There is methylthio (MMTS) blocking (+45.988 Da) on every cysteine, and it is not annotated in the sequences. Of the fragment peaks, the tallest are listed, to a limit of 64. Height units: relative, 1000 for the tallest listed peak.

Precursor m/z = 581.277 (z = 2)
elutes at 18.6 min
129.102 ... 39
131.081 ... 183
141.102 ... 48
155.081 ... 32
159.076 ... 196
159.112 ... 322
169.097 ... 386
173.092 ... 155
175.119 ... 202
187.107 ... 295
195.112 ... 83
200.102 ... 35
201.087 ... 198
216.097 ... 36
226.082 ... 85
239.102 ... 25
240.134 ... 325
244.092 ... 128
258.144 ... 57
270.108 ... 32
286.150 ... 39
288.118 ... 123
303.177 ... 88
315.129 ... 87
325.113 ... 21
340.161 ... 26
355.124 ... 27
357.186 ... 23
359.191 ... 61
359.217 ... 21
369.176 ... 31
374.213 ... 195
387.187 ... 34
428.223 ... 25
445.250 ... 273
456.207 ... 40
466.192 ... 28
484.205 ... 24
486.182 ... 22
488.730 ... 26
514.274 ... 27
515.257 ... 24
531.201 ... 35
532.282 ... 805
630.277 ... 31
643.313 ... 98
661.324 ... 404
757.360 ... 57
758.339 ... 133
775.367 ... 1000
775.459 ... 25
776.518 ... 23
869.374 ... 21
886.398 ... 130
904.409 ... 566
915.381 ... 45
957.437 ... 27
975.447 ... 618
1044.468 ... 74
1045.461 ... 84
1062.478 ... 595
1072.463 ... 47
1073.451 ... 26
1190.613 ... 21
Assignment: VSAENESAAQR
Posterior probability: 99%
Elemental formula: C45H76N16O20 | Backbone bonds with an ion: 10 of 10
Ion assignments:
| m/z | ion |
|---|---|
| 175.12 | y(1) |
| 303.18 | y(2) |
| 374.21 | y(3) |
| 445.25 | y(4) |
| 532.28 | y(5) |
| 661.32 | y(6) |
| 775.37 | y(7) |
| 904.41 | y(8) |
| 975.45 | y(9) |
| 1062.48 | y(10) |
| 187.11 | b(2) |
| 258.14 | b(3) |
| 387.19 | b(4) |
| 630.28 | b(6) |
| 286.15 | y(2)-NH3 |
| 357.19 | y(3)-NH3 |
| 428.22 | y(4)-NH3 |
| 514.27 | y(5)-H2O |
| 515.26 | y(5)-NH3 |
| 643.31 | y(6)-H2O |
| 757.36 | y(7)-H2O |
| 758.34 | y(7)-NH3 |
| 886.40 | y(8)-H2O |
| 957.44 | y(9)-H2O |
| 1044.47 | y(10)-H2O |
| 1045.46 | y(10)-NH3 |
| 169.10 | b(2)-H2O |
| 240.13 | b(3)-H2O |
| 369.18 | b(4)-H2O |
| 484.21 | b(5)-NH3 |
| 159.11 | a(2) |
| 359.19 | a(4) |
| 131.08 | int(SA-CO) |
| 159.08 | int(SA) |
| 173.09 | int(AE-CO) |
| 200.10 | int(AQ) |
| 201.09 | int(AE) |
| 216.10 | int(EN-CO) |
| 226.08 | int(EN-H2O) |
| 244.09 | int(EN) |
| 270.11 | int(SAE-H2O) |
| 288.12 | int(SAE) |
| 315.13 | int(AEN) |

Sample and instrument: Sample origin: Marchantia polymorpha. Enzyme used for proteolysis: trypsin. Acquisition details: instrument Orbitrap Exploris 480, fragmentation HCD.